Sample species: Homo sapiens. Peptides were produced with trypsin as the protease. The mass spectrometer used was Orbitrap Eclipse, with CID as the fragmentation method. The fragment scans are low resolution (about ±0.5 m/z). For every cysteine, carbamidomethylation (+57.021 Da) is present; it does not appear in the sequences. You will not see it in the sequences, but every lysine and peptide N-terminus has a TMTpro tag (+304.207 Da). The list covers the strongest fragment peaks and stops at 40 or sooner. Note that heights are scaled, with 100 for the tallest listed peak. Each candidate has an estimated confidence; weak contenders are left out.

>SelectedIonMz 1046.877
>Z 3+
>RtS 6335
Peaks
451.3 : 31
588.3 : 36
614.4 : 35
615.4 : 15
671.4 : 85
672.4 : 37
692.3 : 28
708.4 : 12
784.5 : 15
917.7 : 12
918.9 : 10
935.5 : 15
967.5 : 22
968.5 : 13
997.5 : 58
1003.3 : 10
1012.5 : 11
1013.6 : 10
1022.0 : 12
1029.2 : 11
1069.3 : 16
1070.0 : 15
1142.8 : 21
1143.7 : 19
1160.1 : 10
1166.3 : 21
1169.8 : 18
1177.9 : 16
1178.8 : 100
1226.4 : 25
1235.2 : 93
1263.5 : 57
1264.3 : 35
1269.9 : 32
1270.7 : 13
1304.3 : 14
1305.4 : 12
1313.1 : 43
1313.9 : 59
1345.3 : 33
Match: GPEPGPQPTM[Oxidation]EGDVLDTLEALGYK (90%)
Calculated mass: 3137.6088 Da
Protein match: Protein FAM98B (FAM98B, Q52LJ0)
Taxon: Homo sapiens
Observed mass: 3137.609 Da
Stretches of unproven order: G1-E3, P4-Q7, P8-L15, D16-E19
Assignments:
671.4	y3
1313.9	y9
1263.5	b22++
672.4	y3 13C
588.3	b3
614.4	y2
451.3	y1
967.5	b7
1142.8	b19++
1177.9	b20++
1069.3	b18-H2O++
784.5	y4
615.4	y2 13C
968.5	b7 13C
1012.5	b17-H2O++
1029.2	y16-H2O++